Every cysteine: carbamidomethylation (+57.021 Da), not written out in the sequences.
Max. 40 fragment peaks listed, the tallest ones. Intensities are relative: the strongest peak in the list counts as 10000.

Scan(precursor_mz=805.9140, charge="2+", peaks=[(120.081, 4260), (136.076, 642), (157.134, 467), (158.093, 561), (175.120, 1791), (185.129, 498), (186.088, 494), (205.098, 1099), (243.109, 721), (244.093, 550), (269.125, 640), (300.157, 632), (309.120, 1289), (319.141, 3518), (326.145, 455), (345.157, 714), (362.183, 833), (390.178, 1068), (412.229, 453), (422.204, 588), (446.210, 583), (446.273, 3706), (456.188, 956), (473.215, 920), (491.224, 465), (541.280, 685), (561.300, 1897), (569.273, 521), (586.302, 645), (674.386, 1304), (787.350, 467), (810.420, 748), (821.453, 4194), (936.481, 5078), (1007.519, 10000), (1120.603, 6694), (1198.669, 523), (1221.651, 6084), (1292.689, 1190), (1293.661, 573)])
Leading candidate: FGNATLADFIDSLAR
Estimated probability: 99%
Molecular formula: C72H111N19O23; Precursor mass error: +2.1 ppm; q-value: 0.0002; Species: Streptomyces rimosus; Stretches of unproven order: F1-G2, S12-A14
Ions assigned: 120.081 immonium F | 157.134 int(LA-CO) | 158.093 y1-NH3 | 175.120 y1 | 185.129 int(LA) | 186.088 int(NA) | 205.098 b2 | 243.109 int(GNA) | 300.157 int(LAD) | 319.141 b3 | 362.183 a4 | 390.178 b4 | 446.273 y4 | 473.215 b5-H2O | 491.224 b5 | 561.300 y5 | 586.302 b6-H2O | 674.386 y6 | 821.453 y7 | 936.481 y8 | 1007.519 y9 | 1120.603 y10 | 1221.651 y11 | 1292.689 y12

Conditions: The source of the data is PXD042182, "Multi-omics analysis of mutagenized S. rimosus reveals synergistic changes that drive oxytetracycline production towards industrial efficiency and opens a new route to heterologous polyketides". The biological material was derived from Streptomyces rimosus subsp. rimosus. Protein digestion was performed with trypsin. These spectra were measured on Q Exactive HF. Fragment peaks have been charge-reduced to 1+ wherever their charge could be determined.